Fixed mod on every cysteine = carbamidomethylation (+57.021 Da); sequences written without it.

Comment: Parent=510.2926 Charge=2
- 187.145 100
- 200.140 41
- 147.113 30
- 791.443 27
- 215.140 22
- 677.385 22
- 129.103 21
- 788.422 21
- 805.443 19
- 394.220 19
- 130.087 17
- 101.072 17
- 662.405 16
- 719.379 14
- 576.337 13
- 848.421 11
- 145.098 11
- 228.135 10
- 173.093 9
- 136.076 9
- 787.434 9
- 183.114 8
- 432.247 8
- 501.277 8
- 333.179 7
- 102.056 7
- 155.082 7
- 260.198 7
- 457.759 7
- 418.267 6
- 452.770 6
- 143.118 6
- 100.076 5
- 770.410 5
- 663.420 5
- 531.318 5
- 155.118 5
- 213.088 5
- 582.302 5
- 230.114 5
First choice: TLQTGTGTLK
Match confidence: 99%
PTMs: none
Formula: C43H78N12O16
Theoretical neutral mass: 1018.5659 Da
Error: +4.7 ppm
Measured neutral mass: 1018.571 Da
Order not shown by the fragments: T1-L2, G5-T6, G7-T8
Interpreted peaks:
101.072,imm. Q
129.103,y1-H2O
130.087,y1-NH3
147.113,y1
187.145,a2
215.140,b2
230.114,int(QT)
260.198,y2
394.220,y8-H2O 2+
418.267,y4
576.337,y6
677.385,y7
787.434,y8-H2O
788.422,y8-NH3
805.443,y8

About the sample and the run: Sampled organism(s): Homo sapiens. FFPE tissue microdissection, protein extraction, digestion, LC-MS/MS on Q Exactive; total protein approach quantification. Conditions of this sample: material: colorectal tissue, microdissected cells (FFPE); clinical group: normal mucosa. The experiment used HCD for fragmentation.